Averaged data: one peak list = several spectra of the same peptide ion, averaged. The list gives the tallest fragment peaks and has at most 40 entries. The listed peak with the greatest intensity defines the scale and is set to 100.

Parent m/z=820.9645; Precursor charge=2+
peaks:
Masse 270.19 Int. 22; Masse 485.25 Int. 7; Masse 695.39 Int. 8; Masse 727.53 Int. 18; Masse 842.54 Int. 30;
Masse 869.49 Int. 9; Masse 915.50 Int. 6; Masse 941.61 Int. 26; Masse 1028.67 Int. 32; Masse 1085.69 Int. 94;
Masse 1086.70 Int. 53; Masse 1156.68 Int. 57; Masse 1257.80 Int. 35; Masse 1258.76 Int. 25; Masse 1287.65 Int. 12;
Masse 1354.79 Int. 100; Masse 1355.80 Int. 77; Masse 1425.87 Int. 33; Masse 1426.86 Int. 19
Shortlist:
* SQAPTAGSVDLAGILLK, near certain
Molecular formula: C72H125N19O24
Theoretical neutral mass: 1639.9145 Da
Matched intensity: 95%
Backbone bonds with an ion: 9 of 16
Stretches of unproven order: S1-Q2, L11-K17
Marked peaks: 1354.79 -> y14 | 1085.69 -> y11 | 1355.80 -> y14 iso1 | 1156.68 -> y12 | 1086.70 -> y11 iso1 | 1257.80 -> y13 | 1425.87 -> y15 | 1028.67 -> y10 | 842.54 -> y8 | 941.61 -> y9 | 1258.76 -> y13 iso1 | 270.19 -> b3-NH3 | 1426.86 -> y15 iso1 | 727.53 -> y7 | 485.25 -> b5

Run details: The sample was obtained from Escherichia coli. Fragmentation = HCD. Low-resolution MS/MS; allow 0.5 m/z on fragment masses.